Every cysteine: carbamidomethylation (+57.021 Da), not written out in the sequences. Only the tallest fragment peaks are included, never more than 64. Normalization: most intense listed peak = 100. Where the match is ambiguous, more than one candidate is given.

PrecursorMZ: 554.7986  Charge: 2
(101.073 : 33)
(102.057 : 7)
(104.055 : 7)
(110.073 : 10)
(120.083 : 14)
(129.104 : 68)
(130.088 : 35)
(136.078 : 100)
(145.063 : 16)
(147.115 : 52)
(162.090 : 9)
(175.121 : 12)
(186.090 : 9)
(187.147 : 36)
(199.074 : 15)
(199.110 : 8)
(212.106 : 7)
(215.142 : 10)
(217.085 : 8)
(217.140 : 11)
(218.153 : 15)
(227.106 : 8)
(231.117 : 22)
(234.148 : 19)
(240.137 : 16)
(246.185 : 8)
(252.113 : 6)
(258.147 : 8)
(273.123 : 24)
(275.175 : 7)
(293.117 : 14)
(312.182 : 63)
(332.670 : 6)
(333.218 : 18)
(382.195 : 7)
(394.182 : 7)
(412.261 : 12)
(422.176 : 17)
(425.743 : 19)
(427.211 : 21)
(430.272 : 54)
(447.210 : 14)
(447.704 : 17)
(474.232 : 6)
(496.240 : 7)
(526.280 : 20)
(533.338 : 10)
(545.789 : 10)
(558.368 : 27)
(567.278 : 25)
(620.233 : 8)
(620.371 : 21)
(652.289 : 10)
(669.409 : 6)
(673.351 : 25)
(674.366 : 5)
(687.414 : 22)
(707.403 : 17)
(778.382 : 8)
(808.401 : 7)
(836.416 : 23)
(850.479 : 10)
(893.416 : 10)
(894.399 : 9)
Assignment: [Glu->pyro-Glu]-EFYEKPSVK
Assignment confidence: 75%
Alternative assignments: none of these (25%)
Observed mass: 1107.583 Da
Interpreted peaks:
(101.073 : 33) [unknown]
(102.057 : 7) [immonium E]
(104.055 : 7) [unknown]
(110.073 : 10) [unknown]
(120.083 : 14) [immonium F]
(129.104 : 68) [y1-18]
(130.088 : 35) [y1-17]
(136.078 : 100) [immonium Y]
(145.063 : 16) [unknown]
(147.115 : 52) [y1]
(162.090 : 9) [unknown]
(175.121 : 12) [unknown]
(186.090 : 9) [unknown]
(187.147 : 36) [unknown]
(199.074 : 15) [unknown]
(199.110 : 8) [unknown]
(212.106 : 7) [unknown]
(215.142 : 10) [unknown]
(217.085 : 8) [unknown]
(217.140 : 11) [unknown]
(218.153 : 15) [unknown]
(227.106 : 8) [unknown]
(231.117 : 22) [a2]
(234.148 : 19) [unknown]
(240.137 : 16) [unknown]
(246.185 : 8) [y2]
(252.113 : 6) [unknown]
(258.147 : 8) [unknown]
(273.123 : 24) [unknown]
(275.175 : 7) [unknown]
(293.117 : 14) [unknown]
(312.182 : 63) [unknown]
(332.670 : 6) [unknown]
(333.218 : 18) [y3]
(382.195 : 7) [unknown]
(394.182 : 7) [a3]
(412.261 : 12) [y4-18]
(422.176 : 17) [b3]
(425.743 : 19) [y7^2]
(427.211 : 21) [unknown]
(430.272 : 54) [y4]
(447.210 : 14) [unknown]
(447.704 : 17) [unknown]
(474.232 : 6) [unknown]
(496.240 : 7) [unknown]
(526.280 : 20) [unknown]
(533.338 : 10) [unknown]
(545.789 : 10) [prec-18^2]
(558.368 : 27) [y5]
(567.278 : 25) [unknown]
(620.233 : 8) [unknown]
(620.371 : 21) [unknown]
(652.289 : 10) [unknown]
(669.409 : 6) [y6-18]
(673.351 : 25) [unknown]
(674.366 : 5) [unknown]
(687.414 : 22) [y6]
(707.403 : 17) [unknown]
(778.382 : 8) [unknown]
(808.401 : 7) [unknown]
(836.416 : 23) [unknown]
(850.479 : 10) [y7]
(893.416 : 10) [unknown]
(894.399 : 9) [unknown]

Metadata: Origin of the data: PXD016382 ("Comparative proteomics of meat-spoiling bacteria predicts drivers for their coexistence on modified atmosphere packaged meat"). Sample conditions: material: bacterial cells; medium: meat simulation medium; time: exponential growth phase. The protein sample was treated with trypsin for digestion. Spectra from Q Exactive HF-X, fragmentation method HCD.